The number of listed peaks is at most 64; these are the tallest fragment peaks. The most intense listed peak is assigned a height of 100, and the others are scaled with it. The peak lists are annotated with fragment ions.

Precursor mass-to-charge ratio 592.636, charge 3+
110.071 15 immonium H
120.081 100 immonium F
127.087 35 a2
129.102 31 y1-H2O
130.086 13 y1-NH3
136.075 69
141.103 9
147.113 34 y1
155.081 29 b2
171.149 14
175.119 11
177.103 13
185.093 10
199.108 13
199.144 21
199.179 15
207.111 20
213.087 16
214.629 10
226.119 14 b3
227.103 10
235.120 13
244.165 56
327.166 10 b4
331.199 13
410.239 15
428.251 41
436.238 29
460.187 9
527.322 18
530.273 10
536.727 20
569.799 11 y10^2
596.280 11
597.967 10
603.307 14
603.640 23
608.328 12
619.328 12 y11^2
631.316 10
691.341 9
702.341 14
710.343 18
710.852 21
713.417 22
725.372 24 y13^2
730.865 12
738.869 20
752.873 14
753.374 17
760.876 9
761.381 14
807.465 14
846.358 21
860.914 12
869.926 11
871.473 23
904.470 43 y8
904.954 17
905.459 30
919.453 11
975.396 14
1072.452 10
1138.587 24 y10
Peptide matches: {"GPATPDVPHPDDLIGFK": "90%"}
Theoretical neutral mass: 1774.8890 Da
Backbone bonds with an ion: 7 of 16
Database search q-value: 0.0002
Observed mass: 1774.886 Da
Order not shown by the fragments: G1-P2, P5-D6, P8-H9, P10-F16

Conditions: Organisms in this study: Homo sapiens and Mus musculus. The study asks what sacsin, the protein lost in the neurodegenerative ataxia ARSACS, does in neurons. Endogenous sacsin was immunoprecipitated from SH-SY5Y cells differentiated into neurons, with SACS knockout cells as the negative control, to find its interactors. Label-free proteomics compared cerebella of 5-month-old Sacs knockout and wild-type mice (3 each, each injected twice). Sample details: strain: C57BL/6; material: cerebellum; genotype: wild type; extract: whole tissue lysate (8 M urea); method: Orbitrap Exploris 480. The proteins had been digested by trypsin. Fragmentation = HCD.